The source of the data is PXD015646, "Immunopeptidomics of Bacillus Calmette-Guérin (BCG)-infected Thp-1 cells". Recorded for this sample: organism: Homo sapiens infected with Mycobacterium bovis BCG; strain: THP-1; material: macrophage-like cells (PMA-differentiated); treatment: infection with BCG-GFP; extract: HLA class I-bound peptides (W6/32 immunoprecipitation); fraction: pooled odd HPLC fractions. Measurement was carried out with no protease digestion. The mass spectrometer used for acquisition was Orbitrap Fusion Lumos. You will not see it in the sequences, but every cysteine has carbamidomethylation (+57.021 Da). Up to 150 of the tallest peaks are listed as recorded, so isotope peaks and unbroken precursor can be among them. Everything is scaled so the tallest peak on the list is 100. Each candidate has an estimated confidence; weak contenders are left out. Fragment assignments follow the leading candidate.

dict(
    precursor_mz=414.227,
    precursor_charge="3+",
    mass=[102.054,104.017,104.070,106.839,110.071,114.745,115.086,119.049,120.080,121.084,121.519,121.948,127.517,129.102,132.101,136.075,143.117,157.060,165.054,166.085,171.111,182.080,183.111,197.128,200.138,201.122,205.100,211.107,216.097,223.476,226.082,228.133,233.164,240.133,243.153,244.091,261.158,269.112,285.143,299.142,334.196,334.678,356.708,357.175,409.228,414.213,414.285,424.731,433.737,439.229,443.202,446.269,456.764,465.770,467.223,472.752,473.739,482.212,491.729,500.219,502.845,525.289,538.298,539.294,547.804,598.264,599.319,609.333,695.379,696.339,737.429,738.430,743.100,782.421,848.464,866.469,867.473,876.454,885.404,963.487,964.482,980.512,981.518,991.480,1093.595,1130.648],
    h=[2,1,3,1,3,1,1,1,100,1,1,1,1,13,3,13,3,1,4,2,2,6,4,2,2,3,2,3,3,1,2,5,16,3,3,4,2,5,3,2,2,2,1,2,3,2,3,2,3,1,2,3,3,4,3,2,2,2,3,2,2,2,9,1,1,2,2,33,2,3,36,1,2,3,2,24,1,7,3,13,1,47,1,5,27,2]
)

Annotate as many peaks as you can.
182.080	y1 +Y
269.112	y2 +S
538.298	y4 +RL
609.333	y5 +A
737.429	y6 +K
866.469	y7 +E
433.737	y7++
980.512	y8 +N
1093.595	y9 +L
261.158	b2 +FL
848.464	y7-H2O
424.731	y7-H2O++
963.487	y8-NH3
233.164	a2
183.111	int(LS-H2O)
200.138	int(KA)
201.122	int(LS)
216.097	int(NE-CO)
226.082	int(NE-H2O)
228.133	int(LN)
244.091	int(NE)
357.175	int(LNE)
102.054	imm E
120.080	imm F
136.075	imm Y
121.084	imm F iso1
738.430	y6 iso1
867.473	y7 iso1
964.482	y8-NH3 iso1
981.518	y8 iso1

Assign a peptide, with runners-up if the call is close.
FLNEKARLSY (confidence 0.99)

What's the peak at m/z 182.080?
The peak at m/z 182.080 is the ion y1, which here means the last residue (Y), charge 1+.

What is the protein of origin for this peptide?
Protein kinase C delta type (PRKCD, Q05655, Homo sapiens), residues 637 to 646.